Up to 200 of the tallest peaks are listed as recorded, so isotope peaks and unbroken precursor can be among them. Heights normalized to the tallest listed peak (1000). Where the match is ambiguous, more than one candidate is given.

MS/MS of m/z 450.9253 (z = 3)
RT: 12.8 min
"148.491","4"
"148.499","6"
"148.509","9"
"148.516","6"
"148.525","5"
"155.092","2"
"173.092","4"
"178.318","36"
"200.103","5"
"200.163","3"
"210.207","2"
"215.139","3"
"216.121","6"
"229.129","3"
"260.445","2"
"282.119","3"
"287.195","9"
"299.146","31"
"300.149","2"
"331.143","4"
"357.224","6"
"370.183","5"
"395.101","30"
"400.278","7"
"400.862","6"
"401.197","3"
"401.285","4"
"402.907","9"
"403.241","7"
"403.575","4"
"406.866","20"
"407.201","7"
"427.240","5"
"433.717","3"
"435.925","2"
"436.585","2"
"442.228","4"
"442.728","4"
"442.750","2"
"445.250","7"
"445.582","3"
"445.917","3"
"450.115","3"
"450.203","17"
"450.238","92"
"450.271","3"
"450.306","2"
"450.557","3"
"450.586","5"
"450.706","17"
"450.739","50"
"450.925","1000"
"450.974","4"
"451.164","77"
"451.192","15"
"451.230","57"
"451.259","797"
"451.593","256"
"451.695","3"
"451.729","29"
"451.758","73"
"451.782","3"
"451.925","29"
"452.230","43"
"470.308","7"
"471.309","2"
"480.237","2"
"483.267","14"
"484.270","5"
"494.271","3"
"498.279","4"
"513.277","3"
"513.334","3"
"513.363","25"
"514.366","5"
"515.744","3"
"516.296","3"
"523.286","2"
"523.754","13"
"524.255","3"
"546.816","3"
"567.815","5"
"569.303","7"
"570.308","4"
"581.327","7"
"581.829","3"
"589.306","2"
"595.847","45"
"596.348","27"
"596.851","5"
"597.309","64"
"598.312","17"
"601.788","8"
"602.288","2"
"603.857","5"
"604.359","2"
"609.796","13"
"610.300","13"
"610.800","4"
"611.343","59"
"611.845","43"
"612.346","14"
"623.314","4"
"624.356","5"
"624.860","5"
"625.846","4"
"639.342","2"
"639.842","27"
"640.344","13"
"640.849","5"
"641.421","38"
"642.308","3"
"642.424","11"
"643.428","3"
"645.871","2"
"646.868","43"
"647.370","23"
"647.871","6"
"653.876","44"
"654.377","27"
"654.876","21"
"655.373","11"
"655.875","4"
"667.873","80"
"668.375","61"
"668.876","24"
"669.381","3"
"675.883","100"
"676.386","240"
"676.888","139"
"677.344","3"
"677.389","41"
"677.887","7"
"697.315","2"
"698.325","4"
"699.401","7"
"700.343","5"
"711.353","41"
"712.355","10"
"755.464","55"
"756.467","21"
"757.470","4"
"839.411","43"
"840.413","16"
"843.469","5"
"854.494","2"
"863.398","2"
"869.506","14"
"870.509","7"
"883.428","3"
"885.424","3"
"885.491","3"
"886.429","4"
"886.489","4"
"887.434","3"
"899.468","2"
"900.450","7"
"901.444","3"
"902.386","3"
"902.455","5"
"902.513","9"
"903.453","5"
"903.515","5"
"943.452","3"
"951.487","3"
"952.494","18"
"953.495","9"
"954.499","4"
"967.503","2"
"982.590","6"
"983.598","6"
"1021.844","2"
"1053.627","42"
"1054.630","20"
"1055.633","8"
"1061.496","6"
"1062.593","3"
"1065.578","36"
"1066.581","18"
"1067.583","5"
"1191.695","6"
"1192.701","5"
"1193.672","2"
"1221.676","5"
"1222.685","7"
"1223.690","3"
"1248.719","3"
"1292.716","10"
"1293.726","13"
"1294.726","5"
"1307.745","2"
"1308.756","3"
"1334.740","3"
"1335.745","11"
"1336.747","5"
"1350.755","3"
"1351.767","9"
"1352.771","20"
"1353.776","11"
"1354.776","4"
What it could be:
1) SGHALNNQLLRK 50%
2) SGHALNNQLIRK 50%
Mass alone cannot separate the I and L versions.
Marked peaks (top candidate): b3 = 282.119 | z2 = 287.195 | c3 = 299.146 | c3 isotope = 300.149 | c4 = 370.183 | z3 = 400.278 | z3+H = 401.285 | y10+++ = 402.907 | y10+++ isotope = 403.241 | y10+++ 2nd isotope = 403.575 | precursor-NH3+++ = 445.250 | precursor-NH3+++ isotope = 445.582 | precursor-NH3+++ 2nd isotope = 445.917 | precursor+++ = 450.925 | c5 = 483.267 | c5 isotope = 484.270 | z4 = 513.363 | z4+H = 514.366 | z10++ = 595.847 | z10++ isotope = 596.348 | z10++ 2nd isotope = 596.851 | c6 = 597.309 | c6 isotope = 598.312 | y10++ = 603.857 | y10++ isotope = 604.359 | c11++ = 611.343 | c11++ isotope = 611.845 | c11++ 2nd isotope = 612.346 | z11++ = 624.356 | z11++ isotope = 624.860 | z5 = 641.421 | z5 isotope = 642.424 | z5 2nd isotope = 643.428 | precursor++ = 675.883 | c7 = 711.353 | c7 isotope = 712.355 | z6 = 755.464 | z6+H = 756.467 | z6+H isotope = 757.470 | c8 = 839.411 | c8 isotope = 840.413 | z7 = 869.506 | z7+H = 870.509 | c9-H = 951.487 | c9 = 952.494 | c9 isotope = 953.495 | c9 2nd isotope = 954.499 | z8 = 982.590 | z8+H = 983.598 | z9 = 1053.627 | z9+H = 1054.630 | z9+H isotope = 1055.633 | c10 = 1065.578 | c10 isotope = 1066.581 | c10 2nd isotope = 1067.583 | z10+H = 1191.695 | z10+H isotope = 1192.701 | c11 = 1221.676 | c11 isotope = 1222.685 | c11 2nd isotope = 1223.690 | z11+H = 1248.719 | precursor = 1350.755

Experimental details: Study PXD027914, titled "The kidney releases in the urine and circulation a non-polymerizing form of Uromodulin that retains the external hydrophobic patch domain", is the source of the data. The digestion used trypsin. Fragmentation = EThcD.